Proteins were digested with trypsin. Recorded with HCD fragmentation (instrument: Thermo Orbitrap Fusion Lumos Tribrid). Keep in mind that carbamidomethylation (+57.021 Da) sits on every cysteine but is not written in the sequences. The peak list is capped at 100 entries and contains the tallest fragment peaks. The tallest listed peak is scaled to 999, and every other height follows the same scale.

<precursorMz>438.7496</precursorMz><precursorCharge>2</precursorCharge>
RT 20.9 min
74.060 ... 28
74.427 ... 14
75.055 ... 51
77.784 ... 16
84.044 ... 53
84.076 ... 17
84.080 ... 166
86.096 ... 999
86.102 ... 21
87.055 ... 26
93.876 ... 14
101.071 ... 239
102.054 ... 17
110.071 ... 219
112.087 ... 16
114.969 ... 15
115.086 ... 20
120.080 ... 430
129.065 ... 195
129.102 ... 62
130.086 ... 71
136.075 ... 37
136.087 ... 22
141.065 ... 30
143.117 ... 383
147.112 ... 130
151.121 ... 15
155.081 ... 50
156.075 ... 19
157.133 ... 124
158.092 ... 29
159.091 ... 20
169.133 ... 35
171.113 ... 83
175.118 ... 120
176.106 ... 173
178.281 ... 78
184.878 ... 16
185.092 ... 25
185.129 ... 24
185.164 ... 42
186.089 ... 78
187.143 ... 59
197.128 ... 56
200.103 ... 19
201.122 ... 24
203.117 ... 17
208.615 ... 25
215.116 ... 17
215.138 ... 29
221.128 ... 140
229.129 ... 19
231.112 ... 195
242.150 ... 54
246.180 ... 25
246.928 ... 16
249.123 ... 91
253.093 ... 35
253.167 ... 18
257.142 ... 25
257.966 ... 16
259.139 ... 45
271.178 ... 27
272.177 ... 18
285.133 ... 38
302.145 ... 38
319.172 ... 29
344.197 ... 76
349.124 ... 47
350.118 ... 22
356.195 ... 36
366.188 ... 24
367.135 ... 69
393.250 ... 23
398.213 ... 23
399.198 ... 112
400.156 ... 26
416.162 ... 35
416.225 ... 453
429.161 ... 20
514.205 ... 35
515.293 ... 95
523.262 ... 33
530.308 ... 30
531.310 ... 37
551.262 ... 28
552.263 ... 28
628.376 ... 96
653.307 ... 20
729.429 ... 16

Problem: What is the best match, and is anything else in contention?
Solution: FTLVPSGR
Confidence: confident

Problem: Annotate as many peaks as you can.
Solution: 74.06 Imm-T, 86.10 Imm-L/I, 112.09 Imm-R-NH3, 120.08 Imm-F, 158.09 y1-NH3, 169.13 internal-VP-CO, 175.12 y1, 185.09 internal-PS, 187.14 internal-TL-CO, 197.13 internal-VP, 200.10 y4-NH3++, 208.62 y4++, 215.12 y2-NH3, 215.14 internal-TL, 221.13 a2, 231.11 b2-H2O, 249.12 b2, 302.15 y3-NH3, 319.17 y3, 344.20 b3-H2O, 398.21 y4-H2O, 399.20 y4-NH3, 416.23 y4, 515.29 y5, 628.38 y6, 729.43 y7

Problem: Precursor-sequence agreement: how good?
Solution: The m/z calculates to 438.7505, so the error is -2.1 ppm.

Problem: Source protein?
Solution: Nectin-2 (NECTIN2, Q92692), residues 223 to 230.

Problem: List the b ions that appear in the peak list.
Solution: b2.

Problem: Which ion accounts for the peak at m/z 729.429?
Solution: The annotation at m/z 729.429 is y7, which stands for the last 7 residues (TLVPSGR), charge 1+.